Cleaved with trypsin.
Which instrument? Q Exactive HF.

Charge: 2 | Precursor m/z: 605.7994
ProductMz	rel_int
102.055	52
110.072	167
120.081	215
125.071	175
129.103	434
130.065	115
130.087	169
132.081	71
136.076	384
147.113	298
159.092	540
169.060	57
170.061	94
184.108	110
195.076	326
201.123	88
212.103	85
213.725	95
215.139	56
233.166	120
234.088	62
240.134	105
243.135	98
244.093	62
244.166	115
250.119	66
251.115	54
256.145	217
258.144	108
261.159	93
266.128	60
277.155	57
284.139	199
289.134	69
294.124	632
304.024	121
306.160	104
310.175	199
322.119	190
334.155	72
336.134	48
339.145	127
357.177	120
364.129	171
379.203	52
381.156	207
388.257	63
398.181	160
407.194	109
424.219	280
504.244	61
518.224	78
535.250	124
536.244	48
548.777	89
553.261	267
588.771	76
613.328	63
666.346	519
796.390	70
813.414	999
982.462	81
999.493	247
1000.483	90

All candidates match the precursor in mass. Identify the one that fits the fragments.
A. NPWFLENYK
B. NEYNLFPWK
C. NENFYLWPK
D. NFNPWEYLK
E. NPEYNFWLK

Which one? A, NPWFLENYK. Ion types: b and y; matched: 10 for A, 3 for B, 4 for C, 2 for D and 4 for E.

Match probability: 99%
Ion assignments:
* 102.06 = E immonium
* 120.08 = F immonium
* 129.10 = y1-H2O
* 130.09 = y1-NH3
* 136.08 = Y immonium
* 147.11 = y1
* 159.09 = W immonium
* 184.11 = a2
* 195.08 = b2-NH3
* 212.10 = b2
* 215.14 = internal LE-CO
* 233.17 = internal FL-CO
* 243.14 = internal LE
* 244.09 = internal EN
* 256.15 = internal PW-CO
* 261.16 = internal FL
* 284.14 = internal PW
* 306.16 = internal WF-CO
* 310.18 = y2
* 334.16 = internal WF
* 357.18 = internal LEN
* 381.16 = b3-NH3
* 398.18 = b3
* 407.19 = y3-NH3
* 424.22 = y3
* 504.24 = internal FLEN
* 535.25 = y4-H2O
* 548.78 = y8++
* 553.26 = y4
* 666.35 = y5
* 796.39 = y6-NH3
* 813.41 = y6
* 982.46 = y7-NH3
* 999.49 = y7